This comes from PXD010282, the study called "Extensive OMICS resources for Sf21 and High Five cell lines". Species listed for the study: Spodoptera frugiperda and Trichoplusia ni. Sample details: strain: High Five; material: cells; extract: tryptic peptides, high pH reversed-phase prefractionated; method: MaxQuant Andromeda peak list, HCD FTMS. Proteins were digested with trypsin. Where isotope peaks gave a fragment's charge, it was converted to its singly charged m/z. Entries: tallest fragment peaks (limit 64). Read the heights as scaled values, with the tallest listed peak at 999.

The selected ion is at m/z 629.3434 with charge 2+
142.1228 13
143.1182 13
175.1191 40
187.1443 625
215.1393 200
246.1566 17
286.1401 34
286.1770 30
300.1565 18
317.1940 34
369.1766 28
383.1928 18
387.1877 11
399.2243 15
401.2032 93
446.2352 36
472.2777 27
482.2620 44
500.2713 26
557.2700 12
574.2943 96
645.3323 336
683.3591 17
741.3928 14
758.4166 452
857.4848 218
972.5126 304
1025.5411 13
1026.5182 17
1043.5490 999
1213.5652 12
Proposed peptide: TIADVLAQEAAR (confidence 99%)
Chemical formula: C53H92N16O19; Precursor error: -0.2 ppm; Matched intensity: 98%; Taxon: Trichoplusia ni; Observed mass: 1256.672 Da
Ions assigned:
142.1228 13 unknown
143.1182 13 unknown
175.1191 40 y(1)
187.1443 625 a(2)
215.1393 200 b(2)
246.1566 17 y(2)
286.1401 34 int. ADV
286.1770 30 b(3)
300.1565 18 int. IAD
317.1940 34 y(3)
369.1766 28 unknown
383.1928 18 b(4)-H2O
387.1877 11 unknown
399.2243 15 int. IADV
401.2032 93 b(4)
446.2352 36 y(4)
472.2777 27 a(5)
482.2620 44 b(5)-H2O
500.2713 26 b(5)
557.2700 12 y(5)-NH3
574.2943 96 y(5)
645.3323 336 y(6)
683.3591 17 unknown
741.3928 14 y(7)-NH3
758.4166 452 y(7)
857.4848 218 y(8)
972.5126 304 y(9)
1025.5411 13 y(10)-H2O
1026.5182 17 y(10)-NH3
1043.5490 999 y(10)
1213.5652 12 unknown